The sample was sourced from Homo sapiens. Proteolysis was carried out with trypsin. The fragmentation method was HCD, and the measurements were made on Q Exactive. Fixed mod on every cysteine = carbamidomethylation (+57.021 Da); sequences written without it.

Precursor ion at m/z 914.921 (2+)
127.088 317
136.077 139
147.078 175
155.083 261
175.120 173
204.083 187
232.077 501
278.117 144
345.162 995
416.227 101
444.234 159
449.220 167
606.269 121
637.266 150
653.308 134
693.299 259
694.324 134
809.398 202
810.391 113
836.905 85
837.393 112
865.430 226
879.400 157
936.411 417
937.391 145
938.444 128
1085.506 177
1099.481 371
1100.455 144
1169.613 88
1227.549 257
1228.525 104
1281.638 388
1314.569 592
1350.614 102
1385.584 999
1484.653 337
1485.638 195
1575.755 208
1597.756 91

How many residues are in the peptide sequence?
The peptide has 16 residues.

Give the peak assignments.
y(1) 175.120, y(5) 606.269, y(6) 693.299, y(7) 879.400, y(8) 936.411, y(9) 1099.481, y(10) 1227.549, y(11) 1314.569, y(12) 1385.584, y(13) 1484.653, y(14) 1597.756, b(2) 232.077, b(3) 345.162, b(4) 444.234, a(2) 204.083, imm. Y 136.077

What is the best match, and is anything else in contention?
{"CALVASQYGWSGNMER": 0.99}